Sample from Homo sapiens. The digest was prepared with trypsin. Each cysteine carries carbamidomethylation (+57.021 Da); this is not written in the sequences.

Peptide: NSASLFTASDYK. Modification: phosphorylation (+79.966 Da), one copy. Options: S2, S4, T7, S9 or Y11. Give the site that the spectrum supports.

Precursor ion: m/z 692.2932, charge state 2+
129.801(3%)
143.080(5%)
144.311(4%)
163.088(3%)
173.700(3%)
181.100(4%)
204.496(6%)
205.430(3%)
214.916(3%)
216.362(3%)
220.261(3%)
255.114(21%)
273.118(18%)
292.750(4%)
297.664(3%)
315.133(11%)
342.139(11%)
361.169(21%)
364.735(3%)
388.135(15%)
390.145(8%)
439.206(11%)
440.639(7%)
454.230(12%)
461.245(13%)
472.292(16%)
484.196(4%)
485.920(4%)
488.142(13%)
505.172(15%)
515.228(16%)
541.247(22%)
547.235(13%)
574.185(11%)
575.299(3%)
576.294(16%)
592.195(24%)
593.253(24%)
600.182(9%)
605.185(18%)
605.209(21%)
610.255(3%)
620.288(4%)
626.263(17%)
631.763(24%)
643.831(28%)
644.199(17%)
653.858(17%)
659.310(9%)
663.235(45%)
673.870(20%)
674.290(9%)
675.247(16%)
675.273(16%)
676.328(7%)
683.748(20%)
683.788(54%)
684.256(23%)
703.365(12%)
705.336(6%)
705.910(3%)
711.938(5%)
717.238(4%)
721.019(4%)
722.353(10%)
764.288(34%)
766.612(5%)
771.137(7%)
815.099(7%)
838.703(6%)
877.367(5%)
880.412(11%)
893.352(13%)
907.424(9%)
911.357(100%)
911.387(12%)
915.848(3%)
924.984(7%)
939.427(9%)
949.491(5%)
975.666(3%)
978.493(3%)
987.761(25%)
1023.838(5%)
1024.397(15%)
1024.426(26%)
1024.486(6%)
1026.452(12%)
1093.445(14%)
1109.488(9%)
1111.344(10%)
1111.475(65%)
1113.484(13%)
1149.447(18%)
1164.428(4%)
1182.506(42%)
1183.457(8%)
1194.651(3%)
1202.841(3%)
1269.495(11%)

Result: site Y11, NSASLFTASDY(+79.97)K. A fit to y2 at 390.145 and y3 at 505.172 is obtained with Y11 and not with S9. The assignment to Y11 agrees with y3 at 505.172, y4 at 592.195 and y5 at 663.235, while the assignment to T7 does not. Supporting ion data: y5 at 663.235, y6 at 764.288 and y7 at 911.357. Fit: Y11, not S4.

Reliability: near certain
Marked peaks:
911.357  y7
1111.475  y9
683.788  precursor-NH3++
663.235  y5
1182.506  y10
764.288  y6
1024.426  y8
592.195  y4
273.118  b3
626.263  y11-H2O++
505.172  y3
1093.445  y9-H2O
547.235  y9-H2O++
893.352  y7-H2O
488.142  y3-NH3
574.185  y4-H2O
342.139  b4-H2O
390.145  y2